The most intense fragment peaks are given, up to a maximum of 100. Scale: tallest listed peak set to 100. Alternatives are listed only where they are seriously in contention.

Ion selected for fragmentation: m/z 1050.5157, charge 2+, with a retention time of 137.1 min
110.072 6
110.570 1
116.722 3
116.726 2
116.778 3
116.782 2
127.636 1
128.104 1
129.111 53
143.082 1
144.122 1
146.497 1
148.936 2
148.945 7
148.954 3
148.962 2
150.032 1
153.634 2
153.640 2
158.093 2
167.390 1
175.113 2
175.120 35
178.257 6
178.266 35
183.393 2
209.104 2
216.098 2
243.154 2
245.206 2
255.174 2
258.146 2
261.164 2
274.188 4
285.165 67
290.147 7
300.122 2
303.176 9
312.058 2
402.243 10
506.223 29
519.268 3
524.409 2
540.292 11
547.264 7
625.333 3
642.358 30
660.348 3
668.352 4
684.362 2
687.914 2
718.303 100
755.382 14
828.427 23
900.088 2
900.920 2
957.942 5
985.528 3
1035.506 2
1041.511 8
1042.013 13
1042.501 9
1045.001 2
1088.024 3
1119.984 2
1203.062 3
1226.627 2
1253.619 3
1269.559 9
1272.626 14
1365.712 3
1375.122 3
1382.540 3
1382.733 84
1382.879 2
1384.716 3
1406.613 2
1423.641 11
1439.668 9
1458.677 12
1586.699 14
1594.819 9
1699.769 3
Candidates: {"RVSAIDADLAAALDPDSEDR": "90%"}
Matched intensity: 47%
Cleavages seen: 6 of 19
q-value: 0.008
Observed mass: 2099.017 Da
Ion assignments: 143.082 int AA; 158.093 y1-NH3; 175.120 y1; 258.146 int VSA; 290.147 y2; 300.122 int PDS; 506.223 y4; 625.333 b6-NH3; 642.358 b6; 718.303 y6; 828.427 b8; 1041.511 precursor-H2O²⁺; 1042.013 precursor-NH3²⁺; 1365.712 b14-NH3; 1382.733 b14; 1458.677 y14; 1594.819 b16

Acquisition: Source species: Rhizobium etli CFN 42. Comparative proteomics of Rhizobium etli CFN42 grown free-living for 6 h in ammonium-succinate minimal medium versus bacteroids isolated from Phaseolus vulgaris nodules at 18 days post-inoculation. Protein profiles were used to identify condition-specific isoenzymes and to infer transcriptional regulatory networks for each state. Cleavage enzyme: trypsin. Instrument and fragmentation method: LTQ, HCD.